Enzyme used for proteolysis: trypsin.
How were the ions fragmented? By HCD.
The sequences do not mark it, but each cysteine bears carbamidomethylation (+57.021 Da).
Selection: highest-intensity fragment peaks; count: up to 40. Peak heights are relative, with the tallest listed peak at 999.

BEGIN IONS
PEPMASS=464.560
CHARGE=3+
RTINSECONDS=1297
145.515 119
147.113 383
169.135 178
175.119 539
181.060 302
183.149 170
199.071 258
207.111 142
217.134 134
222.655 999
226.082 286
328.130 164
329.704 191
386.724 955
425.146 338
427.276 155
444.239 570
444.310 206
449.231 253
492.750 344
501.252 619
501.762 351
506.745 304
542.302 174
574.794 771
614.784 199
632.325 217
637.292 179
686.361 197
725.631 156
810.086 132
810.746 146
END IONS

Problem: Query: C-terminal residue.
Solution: Arginine (R).

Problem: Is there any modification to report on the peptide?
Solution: The answer is no.

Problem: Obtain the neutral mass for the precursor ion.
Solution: Taking the proton mass 1.00728 off the m/z and then multiplying by 3 gives 1390.658 Da.

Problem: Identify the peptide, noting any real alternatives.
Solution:
  ENFNDNVDLRR	0.99

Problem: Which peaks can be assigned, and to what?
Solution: {"y1": 175.119, "y3": 444.310, "y3^2": 222.655, "y5^2": 329.704, "y6^2": 386.724, "y7^2": 444.239, "y8^2": 501.252, "y9^2": 574.794, "y3-NH3": 427.276, "y4-NH3": 542.302, "y8-NH3^2": 492.750, "b2-H2O": 226.082}

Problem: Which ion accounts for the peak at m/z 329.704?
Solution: m/z 329.704 corresponds to y5^2, i.e. the last 5 residues (VDLRR), charge 2+.